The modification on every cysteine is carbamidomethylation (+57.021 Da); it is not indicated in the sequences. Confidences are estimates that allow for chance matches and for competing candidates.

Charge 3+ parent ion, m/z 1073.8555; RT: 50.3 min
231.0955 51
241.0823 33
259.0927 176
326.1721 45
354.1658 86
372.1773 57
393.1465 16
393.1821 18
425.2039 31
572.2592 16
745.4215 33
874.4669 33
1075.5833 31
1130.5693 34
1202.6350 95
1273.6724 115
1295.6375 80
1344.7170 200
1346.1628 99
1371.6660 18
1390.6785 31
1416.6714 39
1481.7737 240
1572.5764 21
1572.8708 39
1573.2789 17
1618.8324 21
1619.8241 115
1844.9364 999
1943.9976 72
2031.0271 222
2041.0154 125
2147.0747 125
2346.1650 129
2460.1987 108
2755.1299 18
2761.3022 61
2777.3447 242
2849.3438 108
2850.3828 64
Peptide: EEIASTENSLDSVPEHHAAQSLETENLLR, firm, 99%
PTMs: none
Theoretical neutral mass: 3218.5327 Da
Precursor mass error: +3.7 ppm
Intensity explained: 74%
Backbone bonds with an ion: 15 of 28
Source protein: Uncharacterized protein (FUT82_10830, A0A0B7GVH1)
Position in protein: 345-373
Precursor neutral mass: 3218.545 Da
Residues the ladder does not order: S5-E7, S9-D11, P14-E15, Q20-L22, T24-R29
Marked peaks:
745.4215  y(6)+
874.4669  y(7)+
1202.6350  y(10)+
1273.6724  y(11)+
1344.7170  y(12)+
1481.7737  y(13)+
1618.8324  y(14)+
1844.9364  y(16)+
1943.9976  y(17)+
2031.0271  y(18)+
2346.1650  y(21)+
2460.1987  y(22)+
2777.3447  y(25)+
259.0927  b(2)+
372.1773  b(3)+
241.0823  b(2)-H2O+
354.1658  b(3)-H2O+
425.2039  b(4)-H2O+
231.0955  a(2)+
326.1721  VPE internal
572.2592  PEHHA internal

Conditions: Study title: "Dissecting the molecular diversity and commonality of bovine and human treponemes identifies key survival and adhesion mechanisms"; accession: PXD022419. Enzymatic digestion was performed using trypsin. Instrument | Q Exactive.